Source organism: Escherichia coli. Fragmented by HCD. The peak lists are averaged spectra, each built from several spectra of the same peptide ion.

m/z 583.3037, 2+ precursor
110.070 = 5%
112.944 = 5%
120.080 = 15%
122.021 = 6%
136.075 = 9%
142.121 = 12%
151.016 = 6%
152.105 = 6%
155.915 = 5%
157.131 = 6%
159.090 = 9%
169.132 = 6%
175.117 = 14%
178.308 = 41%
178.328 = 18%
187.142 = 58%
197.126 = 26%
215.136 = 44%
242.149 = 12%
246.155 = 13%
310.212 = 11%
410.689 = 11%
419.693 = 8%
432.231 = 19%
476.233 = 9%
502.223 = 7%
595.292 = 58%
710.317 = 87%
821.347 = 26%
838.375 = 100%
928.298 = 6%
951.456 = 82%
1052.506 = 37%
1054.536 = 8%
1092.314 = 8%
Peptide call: LTLQDYWAR (99%)
Modifications: none
Molecular formula: C54H80N14O15
Calculated monoisotopic mass: 1164.5928 Da
Backbone bonds with an ion: 8 of 8
Taxon: Escherichia coli
Order taken from the database: none
Fragment assignments:
* 175.117 = y1
* 246.155 = y2
* 432.231 = y3
* 595.292 = y4
* 710.317 = y5
* 838.375 = y6
* 419.693 = y6(2+)
* 951.456 = y7
* 476.233 = y7(2+)
* 1052.506 = y8
* 215.136 = b2
* 821.347 = y6-NH3
* 410.689 = y6-H2O(2+)
* 197.126 = b2-H2O
* 310.212 = b3-H2O
* 187.142 = a2
* 242.149 = int. LQ
* 136.075 = immonium Y
* 159.090 = immonium W